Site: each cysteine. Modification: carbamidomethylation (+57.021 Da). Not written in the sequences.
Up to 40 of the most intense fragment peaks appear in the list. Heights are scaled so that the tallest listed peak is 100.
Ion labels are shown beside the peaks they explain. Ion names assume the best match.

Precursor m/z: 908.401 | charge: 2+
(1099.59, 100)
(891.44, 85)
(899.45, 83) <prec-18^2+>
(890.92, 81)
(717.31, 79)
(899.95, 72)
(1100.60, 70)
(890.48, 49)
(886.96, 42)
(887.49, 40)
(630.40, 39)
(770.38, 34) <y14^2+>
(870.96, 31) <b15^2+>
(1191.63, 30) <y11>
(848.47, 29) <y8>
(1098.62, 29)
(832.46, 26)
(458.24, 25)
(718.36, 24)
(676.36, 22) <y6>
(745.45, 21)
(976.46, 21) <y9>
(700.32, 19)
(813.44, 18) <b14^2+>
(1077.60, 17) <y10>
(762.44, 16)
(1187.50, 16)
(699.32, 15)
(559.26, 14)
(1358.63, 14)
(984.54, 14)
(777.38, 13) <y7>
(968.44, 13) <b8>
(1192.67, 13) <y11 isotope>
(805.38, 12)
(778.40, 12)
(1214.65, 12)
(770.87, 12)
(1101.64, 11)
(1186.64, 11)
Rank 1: FESNFNTQATNRNTDG
Estimated confidence: firm
Lower-ranked matches: none
Mods: none | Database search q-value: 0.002 | Protein: Lysozyme C (LYZ, P00698) | Location: 52-67 | Organism: Gallus gallus | Termini: one end was not made by the enzyme | Order not shown by the fragments: F1-E2, S3-F5, N11-T14

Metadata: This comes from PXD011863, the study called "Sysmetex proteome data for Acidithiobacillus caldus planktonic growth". This sample is of Acidithiobacillus caldus origin. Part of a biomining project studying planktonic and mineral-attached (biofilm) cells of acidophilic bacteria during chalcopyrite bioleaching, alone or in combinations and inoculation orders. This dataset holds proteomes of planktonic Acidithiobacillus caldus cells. Sample conditions: material: planktonic cells. Proteolytic enzyme: trypsin. The instrument used was LTQ Orbitrap Elite. Fragment m/z values are accurate only to about 0.5.